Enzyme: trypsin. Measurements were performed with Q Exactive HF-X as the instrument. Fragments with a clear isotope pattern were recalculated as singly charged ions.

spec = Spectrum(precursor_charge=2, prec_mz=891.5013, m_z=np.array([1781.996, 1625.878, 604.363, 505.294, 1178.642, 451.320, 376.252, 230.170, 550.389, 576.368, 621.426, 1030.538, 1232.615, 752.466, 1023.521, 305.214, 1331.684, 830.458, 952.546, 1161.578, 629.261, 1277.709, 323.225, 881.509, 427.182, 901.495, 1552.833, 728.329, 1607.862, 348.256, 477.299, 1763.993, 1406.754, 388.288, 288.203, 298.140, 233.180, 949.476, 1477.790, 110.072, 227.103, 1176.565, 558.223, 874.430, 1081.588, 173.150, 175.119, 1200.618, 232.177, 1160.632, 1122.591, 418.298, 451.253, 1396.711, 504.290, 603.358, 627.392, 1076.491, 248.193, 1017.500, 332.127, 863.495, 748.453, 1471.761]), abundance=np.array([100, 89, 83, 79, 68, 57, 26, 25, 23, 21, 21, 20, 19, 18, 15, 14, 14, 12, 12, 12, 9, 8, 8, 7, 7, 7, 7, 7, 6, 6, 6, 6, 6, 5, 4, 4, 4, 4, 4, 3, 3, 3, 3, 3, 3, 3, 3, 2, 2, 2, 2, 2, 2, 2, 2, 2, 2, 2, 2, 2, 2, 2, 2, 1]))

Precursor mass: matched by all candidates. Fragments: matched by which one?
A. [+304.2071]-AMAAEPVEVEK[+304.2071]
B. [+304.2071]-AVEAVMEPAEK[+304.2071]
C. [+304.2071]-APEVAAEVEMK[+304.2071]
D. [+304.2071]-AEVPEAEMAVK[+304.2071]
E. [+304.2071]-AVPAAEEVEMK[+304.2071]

Answer: D
Matching the b and y ions to the spectrum gives 4 for A, 7 for B, 5 for C, 19 for D and 4 for E.

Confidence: 99%
Annotation:
ion	m/z
y1	451.320
y2	550.389
y3	621.426
y4	752.466
y5	881.509
y6	952.546
y7	1081.588
y8	1178.642
y9	1277.709
y10	1406.754
b1	376.252
b2	505.294
b3	604.363
b5	830.458
b6	901.495
b7	1030.538
b8	1161.578
b9	1232.615
b10	1331.684
y5-H2O	863.495
y8-H2O	1160.632
a1	348.256
a2	477.299
a3	576.368
precursor	1781.996
internal PE	227.103
internal PEA	298.140
internal AEM	332.127
internal PEAE	427.182
internal PEAEM	558.223
internal PEAEMA	629.261
tag ion	305.214